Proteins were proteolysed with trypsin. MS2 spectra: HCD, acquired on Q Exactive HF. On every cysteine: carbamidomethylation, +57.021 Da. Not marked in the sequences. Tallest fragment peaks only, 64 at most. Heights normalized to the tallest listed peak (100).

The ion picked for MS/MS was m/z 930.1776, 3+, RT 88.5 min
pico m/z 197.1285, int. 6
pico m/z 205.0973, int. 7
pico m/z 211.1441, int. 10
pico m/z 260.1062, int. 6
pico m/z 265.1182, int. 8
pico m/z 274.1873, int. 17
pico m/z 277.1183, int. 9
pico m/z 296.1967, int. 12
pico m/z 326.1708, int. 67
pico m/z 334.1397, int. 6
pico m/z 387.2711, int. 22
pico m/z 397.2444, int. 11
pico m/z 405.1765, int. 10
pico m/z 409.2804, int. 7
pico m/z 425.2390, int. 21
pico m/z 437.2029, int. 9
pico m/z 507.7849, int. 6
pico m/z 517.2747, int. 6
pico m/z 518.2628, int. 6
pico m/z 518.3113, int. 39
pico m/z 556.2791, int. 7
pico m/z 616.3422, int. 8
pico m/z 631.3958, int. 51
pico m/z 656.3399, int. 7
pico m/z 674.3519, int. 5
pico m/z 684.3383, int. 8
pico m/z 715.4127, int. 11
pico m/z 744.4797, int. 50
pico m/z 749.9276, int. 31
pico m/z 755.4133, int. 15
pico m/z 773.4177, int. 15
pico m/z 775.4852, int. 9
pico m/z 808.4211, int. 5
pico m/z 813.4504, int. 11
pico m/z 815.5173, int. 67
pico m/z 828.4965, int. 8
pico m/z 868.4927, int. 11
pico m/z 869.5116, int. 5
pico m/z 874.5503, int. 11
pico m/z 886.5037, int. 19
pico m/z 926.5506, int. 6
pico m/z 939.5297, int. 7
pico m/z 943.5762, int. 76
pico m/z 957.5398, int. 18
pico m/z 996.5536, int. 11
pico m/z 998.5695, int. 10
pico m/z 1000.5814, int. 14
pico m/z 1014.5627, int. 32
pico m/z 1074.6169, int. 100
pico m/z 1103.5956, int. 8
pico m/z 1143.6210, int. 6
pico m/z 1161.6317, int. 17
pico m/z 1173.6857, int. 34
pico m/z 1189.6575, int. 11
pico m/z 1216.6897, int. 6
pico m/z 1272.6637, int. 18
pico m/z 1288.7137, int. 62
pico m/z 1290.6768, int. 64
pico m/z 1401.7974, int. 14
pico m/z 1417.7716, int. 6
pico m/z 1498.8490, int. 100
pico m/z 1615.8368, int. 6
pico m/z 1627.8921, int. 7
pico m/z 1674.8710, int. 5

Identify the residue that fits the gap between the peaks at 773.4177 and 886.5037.
With a residue mass of 113.0841, leucine or isoleucine (L/I) matches the gap of 113.0860.

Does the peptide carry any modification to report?
No.

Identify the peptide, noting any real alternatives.
EYGKPVVIAGFEPLDVMQAILMLVR
Reliability: 99%

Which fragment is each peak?
1074.6169: y9 | 1498.8490: y13 | 943.5762: y8 | 326.1708: int PLD | 815.5173: y7 | 1290.6768: b12 | 1288.7137: y11 | 631.3958: y5 | 744.4797: y6 | 518.3113: y4 | 1173.6857: y10 | 1014.5627: b10 | 749.9276: y13++ | 387.2711: y3 | 425.2390: int PLDV | 886.5037: b8 | 1272.6637: b12-H2O | 957.5398: b9 | 274.1873: y2 | 1161.6317: b11 | 773.4177: b7 | 755.4133: b7-H2O | 1401.7974: y12 | 296.1967: int PVV | 996.5536: b10-H2O | 868.4927: b8-H2O | 211.1441: int PL | 405.1765: int AGFE | 277.1183: int FE | 265.1182: a2 | 684.3383: int PLDVMQ | 1627.8921: y14 | 205.0973: int GF | 939.5297: b9-H2O | 656.3399: b6-H2O | 409.2804: int PVVI | 556.2791: int PLDVM | 197.1285: int PV | 260.1062: int MQ | 507.7849: b10++ | 1143.6210: b11-H2O | 1615.8368: b15 | 334.1397: int GFE | 926.5506: y8-NH3 | 808.4211: b15++ | 674.3519: b6

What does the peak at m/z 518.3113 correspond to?
That's y4 at m/z 518.3113, in other words the last 4 residues (MLVR), charge 1+.

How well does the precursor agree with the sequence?
Calc. m/z 930.1762, error +1.5 ppm.

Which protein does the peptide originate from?
Hydrogenase maturation factor HypD (hypD, P31903), residues 219 to 243.